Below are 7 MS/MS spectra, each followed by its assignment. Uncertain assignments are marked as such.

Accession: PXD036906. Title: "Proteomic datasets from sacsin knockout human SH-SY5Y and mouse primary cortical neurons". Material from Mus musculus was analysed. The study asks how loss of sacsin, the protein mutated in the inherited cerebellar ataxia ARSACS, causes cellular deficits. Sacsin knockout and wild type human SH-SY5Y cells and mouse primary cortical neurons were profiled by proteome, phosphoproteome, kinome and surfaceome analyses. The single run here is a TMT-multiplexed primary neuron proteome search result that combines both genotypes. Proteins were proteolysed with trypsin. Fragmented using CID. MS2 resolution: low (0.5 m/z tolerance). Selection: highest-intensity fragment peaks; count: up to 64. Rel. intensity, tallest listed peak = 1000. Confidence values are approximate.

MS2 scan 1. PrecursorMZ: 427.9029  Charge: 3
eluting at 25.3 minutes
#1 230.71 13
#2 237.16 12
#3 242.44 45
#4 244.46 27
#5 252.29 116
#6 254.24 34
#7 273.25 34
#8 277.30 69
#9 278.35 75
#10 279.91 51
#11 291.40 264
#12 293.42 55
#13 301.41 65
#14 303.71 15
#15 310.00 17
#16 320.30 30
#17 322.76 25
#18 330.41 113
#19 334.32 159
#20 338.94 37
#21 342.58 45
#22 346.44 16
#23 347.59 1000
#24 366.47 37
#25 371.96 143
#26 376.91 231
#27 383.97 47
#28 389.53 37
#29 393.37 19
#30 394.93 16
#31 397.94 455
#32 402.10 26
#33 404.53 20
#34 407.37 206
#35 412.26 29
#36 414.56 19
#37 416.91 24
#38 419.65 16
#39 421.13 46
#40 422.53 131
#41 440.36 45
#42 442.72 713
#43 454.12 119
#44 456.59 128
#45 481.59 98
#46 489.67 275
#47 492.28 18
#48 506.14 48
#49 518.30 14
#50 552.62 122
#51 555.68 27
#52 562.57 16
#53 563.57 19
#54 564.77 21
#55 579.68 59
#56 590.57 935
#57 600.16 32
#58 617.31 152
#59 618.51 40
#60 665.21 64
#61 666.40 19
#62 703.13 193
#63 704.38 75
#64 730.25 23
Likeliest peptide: no reliable match
Precursor neutral mass: 1280.687 Da

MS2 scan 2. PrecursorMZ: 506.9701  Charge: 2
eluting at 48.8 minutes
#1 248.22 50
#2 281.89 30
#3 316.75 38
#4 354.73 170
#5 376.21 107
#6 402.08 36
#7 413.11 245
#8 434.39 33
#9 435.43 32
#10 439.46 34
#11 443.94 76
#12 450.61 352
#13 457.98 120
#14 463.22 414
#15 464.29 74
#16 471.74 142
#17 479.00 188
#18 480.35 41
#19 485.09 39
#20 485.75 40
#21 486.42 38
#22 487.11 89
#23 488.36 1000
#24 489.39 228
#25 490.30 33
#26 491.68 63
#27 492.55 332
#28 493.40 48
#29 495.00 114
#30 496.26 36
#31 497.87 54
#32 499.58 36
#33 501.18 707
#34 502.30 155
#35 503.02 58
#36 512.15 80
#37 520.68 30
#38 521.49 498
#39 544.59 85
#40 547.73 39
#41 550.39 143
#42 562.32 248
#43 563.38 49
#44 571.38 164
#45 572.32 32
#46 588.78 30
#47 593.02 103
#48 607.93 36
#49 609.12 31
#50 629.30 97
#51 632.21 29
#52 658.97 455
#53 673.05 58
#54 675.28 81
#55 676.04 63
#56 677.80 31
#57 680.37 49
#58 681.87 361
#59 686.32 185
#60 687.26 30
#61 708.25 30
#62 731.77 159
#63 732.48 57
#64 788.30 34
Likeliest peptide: unknown
Precursor neutral mass: 1011.926 Da

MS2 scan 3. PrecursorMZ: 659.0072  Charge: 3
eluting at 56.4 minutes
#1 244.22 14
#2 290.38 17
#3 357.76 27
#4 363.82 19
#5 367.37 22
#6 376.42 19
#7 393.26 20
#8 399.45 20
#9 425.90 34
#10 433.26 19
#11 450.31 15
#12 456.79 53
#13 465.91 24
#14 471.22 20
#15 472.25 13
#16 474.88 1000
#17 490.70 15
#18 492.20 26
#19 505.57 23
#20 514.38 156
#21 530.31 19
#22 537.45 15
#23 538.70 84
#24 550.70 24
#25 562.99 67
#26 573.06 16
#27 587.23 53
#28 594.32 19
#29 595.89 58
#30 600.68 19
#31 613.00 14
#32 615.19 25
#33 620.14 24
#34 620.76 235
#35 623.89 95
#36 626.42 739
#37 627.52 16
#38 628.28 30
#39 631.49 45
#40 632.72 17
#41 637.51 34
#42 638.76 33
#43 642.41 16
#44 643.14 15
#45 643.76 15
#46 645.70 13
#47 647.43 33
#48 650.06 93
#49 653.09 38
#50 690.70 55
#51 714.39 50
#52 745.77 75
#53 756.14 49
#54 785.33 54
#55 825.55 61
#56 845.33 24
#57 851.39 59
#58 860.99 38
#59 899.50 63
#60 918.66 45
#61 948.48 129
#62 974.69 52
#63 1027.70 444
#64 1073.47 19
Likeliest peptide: (tmt)-SSPNVANQPPS(ph)PGGK(tmt) (98%)
Formula: C76[13C]8H138N21[15N]2O29P
Calculated mass: 1973.9978 Da
Protein's organism: Mus musculus
Precursor neutral mass: 1974.000 Da
Ions assigned:
#1 244.22 14 [?]
#2 290.38 17 [?]
#3 357.76 27 [?]
#4 363.82 19 [?]
#5 367.37 22 [?]
#6 376.42 19 [?]
#7 393.26 20 [?]
#8 399.45 20 [?]
#9 425.90 34 [y7-H3PO4^2+]
#10 433.26 19 [?]
#11 450.31 15 [?]
#12 456.79 53 [?]
#13 465.91 24 [?]
#14 471.22 20 [?]
#15 472.25 13 [?]
#16 474.88 1000 [y7^2+]
#17 490.70 15 [?]
#18 492.20 26 [?]
#19 505.57 23 [?]
#20 514.38 156 [b8^2+]
#21 530.31 19 [?]
#22 537.45 15 [?]
#23 538.70 84 [y8^2+]
#24 550.70 24 [?]
#25 562.99 67 [b9^2+]
#26 573.06 16 [?]
#27 587.23 53 [?]
#28 594.32 19 [?]
#29 595.89 58 [y9^2+]
#30 600.68 19 [?]
#31 613.00 14 [?]
#32 615.19 25 [b4]
#33 620.14 24 [?]
#34 620.76 235 [?]
#35 623.89 95 [?]
#36 626.42 739 [precursor-H3PO4^3+]
#37 627.52 16 [?]
#38 628.28 30 [?]
#39 631.49 45 [y10^2+]
#40 632.72 17 [?]
#41 637.51 34 [?]
#42 638.76 33 [?]
#43 642.41 16 [?]
#44 643.14 15 [?]
#45 643.76 15 [?]
#46 645.70 13 [?]
#47 647.43 33 [?]
#48 650.06 93 [?]
#49 653.09 38 [?]
#50 690.70 55 [?]
#51 714.39 50 [b5]
#52 745.77 75 [?]
#53 756.14 49 [?]
#54 785.33 54 [b6]
#55 825.55 61 [?]
#56 845.33 24 [?]
#57 851.39 59 [y6]
#58 860.99 38 [?]
#59 899.50 63 [b7]
#60 918.66 45 [?]
#61 948.48 129 [y7]
#62 974.69 52 [?]
#63 1027.70 444 [b8]
#64 1073.47 19 [?]

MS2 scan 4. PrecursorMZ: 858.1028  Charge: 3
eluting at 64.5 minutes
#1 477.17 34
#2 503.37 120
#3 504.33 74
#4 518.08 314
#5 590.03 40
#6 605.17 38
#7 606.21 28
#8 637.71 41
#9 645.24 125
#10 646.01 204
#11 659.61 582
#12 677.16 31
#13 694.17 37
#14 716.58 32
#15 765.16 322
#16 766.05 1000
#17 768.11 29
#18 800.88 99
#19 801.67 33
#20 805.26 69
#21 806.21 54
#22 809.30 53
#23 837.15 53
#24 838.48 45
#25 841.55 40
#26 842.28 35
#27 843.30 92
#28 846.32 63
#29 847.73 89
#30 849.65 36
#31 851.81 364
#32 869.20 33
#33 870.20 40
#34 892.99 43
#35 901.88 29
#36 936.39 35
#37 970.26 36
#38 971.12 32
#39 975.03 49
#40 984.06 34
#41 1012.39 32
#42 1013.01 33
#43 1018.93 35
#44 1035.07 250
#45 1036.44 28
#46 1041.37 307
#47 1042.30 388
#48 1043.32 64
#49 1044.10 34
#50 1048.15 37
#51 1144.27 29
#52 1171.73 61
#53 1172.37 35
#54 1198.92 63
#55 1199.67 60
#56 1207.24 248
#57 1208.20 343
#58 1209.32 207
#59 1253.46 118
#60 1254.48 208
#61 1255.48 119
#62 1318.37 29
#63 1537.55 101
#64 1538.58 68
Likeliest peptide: not identified
Precursor neutral mass: 2571.287 Da

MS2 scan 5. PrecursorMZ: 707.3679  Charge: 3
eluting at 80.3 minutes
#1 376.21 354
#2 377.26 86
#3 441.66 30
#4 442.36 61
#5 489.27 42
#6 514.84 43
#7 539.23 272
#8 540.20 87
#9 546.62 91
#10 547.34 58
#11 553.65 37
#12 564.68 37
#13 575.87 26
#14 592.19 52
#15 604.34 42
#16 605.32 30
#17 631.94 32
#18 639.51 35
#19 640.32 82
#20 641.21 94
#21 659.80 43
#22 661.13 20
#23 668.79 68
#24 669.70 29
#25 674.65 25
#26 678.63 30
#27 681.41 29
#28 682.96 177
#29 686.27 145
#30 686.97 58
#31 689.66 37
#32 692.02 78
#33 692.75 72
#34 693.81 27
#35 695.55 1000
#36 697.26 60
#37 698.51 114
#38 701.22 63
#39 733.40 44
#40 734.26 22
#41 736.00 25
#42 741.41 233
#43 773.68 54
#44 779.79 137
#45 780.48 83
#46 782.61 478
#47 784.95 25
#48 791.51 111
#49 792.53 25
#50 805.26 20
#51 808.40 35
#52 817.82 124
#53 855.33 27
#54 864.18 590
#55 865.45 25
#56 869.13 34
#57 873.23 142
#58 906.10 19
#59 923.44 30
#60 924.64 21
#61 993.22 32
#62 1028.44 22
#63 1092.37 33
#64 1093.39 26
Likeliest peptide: unassigned
Precursor neutral mass: 2119.082 Da

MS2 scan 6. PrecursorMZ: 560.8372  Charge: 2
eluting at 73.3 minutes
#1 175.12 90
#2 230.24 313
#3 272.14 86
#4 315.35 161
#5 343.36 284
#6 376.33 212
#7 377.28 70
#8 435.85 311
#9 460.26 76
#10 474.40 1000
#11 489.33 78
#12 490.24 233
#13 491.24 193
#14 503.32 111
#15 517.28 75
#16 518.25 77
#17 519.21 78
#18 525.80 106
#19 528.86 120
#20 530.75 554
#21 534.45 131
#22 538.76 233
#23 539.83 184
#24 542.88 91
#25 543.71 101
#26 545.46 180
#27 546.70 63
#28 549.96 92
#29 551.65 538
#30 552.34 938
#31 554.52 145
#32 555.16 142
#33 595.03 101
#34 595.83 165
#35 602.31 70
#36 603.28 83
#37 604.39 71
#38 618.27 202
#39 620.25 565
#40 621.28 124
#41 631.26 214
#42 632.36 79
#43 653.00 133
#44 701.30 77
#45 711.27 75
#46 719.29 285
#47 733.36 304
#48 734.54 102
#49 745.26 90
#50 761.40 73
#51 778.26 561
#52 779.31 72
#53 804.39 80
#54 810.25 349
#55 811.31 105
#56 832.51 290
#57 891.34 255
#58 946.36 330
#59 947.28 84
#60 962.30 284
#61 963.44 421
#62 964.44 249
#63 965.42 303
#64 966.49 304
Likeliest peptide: (tmt)-IFQTLNR (85%); something else (15%)
Formula: C48[13C]4H86N13[15N]O13
Calculated mass: 1119.6603 Da
Protein's organism: Mus musculus
Precursor neutral mass: 1119.660 Da
Ions assigned:
#1 175.12 90 [y1]
#2 230.24 313 [?]
#3 272.14 86 [y2-NH3]
#4 315.35 161 [a1]
#5 343.36 284 [b1]
#6 376.33 212 [?]
#7 377.28 70 [?]
#8 435.85 311 [?]
#9 460.26 76 [?]
#10 474.40 1000 [?]
#11 489.33 78 [?]
#12 490.24 233 [b2]
#13 491.24 193 [?]
#14 503.32 111 [y4]
#15 517.28 75 [?]
#16 518.25 77 [?]
#17 519.21 78 [?]
#18 525.80 106 [?]
#19 528.86 120 [?]
#20 530.75 554 [?]
#21 534.45 131 [?]
#22 538.76 233 [?]
#23 539.83 184 [?]
#24 542.88 91 [?]
#25 543.71 101 [?]
#26 545.46 180 [?]
#27 546.70 63 [?]
#28 549.96 92 [?]
#29 551.65 538 [precursor-H2O^2+]
#30 552.34 938 [?]
#31 554.52 145 [?]
#32 555.16 142 [?]
#33 595.03 101 [?]
#34 595.83 165 [?]
#35 602.31 70 [?]
#36 603.28 83 [?]
#37 604.39 71 [?]
#38 618.27 202 [b3]
#39 620.25 565 [?]
#40 621.28 124 [?]
#41 631.26 214 [y5]
#42 632.36 79 [y5 isotope]
#43 653.00 133 [?]
#44 701.30 77 [b4-H2O]
#45 711.27 75 [?]
#46 719.29 285 [b4]
#47 733.36 304 [?]
#48 734.54 102 [?]
#49 745.26 90 [?]
#50 761.40 73 [y6-NH3]
#51 778.26 561 [y6]
#52 779.31 72 [y6 isotope]
#53 804.39 80 [a5]
#54 810.25 349 [?]
#55 811.31 105 [?]
#56 832.51 290 [b5]
#57 891.34 255 [?]
#58 946.36 330 [b6]
#59 947.28 84 [b6 isotope]
#60 962.30 284 [?]
#61 963.44 421 [?]
#62 964.44 249 [?]
#63 965.42 303 [?]
#64 966.49 304 [?]

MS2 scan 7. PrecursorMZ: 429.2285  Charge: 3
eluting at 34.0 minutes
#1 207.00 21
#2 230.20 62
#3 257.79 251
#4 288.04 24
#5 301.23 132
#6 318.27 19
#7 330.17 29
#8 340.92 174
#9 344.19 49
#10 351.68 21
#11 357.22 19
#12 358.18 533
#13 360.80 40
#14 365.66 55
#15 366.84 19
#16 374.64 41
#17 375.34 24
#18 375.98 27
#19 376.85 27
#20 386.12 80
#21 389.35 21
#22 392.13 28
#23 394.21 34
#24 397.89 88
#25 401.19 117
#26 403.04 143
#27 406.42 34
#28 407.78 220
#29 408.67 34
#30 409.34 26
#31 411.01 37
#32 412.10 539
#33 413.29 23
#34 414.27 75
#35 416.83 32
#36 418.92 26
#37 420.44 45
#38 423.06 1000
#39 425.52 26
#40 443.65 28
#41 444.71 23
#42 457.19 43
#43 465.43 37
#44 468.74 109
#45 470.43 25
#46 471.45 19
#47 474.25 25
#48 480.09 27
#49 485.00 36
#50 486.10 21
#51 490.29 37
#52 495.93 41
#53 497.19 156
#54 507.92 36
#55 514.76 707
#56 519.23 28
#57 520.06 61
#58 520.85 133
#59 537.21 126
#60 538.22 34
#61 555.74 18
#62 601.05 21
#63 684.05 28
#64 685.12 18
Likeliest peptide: unknown
Precursor neutral mass: 1284.664 Da